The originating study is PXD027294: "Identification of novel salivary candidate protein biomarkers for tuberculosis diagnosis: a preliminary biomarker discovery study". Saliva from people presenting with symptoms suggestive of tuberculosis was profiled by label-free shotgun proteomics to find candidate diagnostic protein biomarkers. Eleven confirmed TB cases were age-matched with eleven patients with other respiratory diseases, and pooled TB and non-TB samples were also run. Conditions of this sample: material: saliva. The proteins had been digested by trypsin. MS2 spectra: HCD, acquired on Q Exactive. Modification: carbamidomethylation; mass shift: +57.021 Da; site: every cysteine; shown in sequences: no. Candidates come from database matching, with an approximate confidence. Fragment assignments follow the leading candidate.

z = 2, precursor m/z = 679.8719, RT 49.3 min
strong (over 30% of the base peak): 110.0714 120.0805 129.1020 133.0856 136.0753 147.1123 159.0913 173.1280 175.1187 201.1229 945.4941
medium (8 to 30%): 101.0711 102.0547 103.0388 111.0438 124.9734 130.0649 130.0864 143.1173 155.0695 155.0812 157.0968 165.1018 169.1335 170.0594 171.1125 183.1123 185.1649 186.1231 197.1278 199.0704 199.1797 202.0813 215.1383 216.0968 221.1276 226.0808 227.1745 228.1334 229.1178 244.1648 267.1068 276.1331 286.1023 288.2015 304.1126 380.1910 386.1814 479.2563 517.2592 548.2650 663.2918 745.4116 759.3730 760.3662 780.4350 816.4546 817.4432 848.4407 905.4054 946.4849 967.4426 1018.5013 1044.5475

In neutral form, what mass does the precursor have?
Neutral mass = 2 × (m/z − 1.00728) = 1357.729 Da.

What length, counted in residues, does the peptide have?
The peptide is 12 residues long.

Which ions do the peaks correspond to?
175.1187,y1 +R
288.2015,y2 +I
745.4116,y6
816.4546,y7 +A
945.4941,y8 +E
201.1229,b2 +IS
183.1123,b2-18
173.1280,a2
101.0711,Q immonium
102.0547,E immonium

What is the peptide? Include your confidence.
ISNVEAQLSEIR [fairly confident]

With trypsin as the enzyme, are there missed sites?
Missed sites: 0.

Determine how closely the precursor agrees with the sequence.
From the calculated m/z, 679.8673, an error of +6.7 ppm follows.

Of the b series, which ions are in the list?
b2.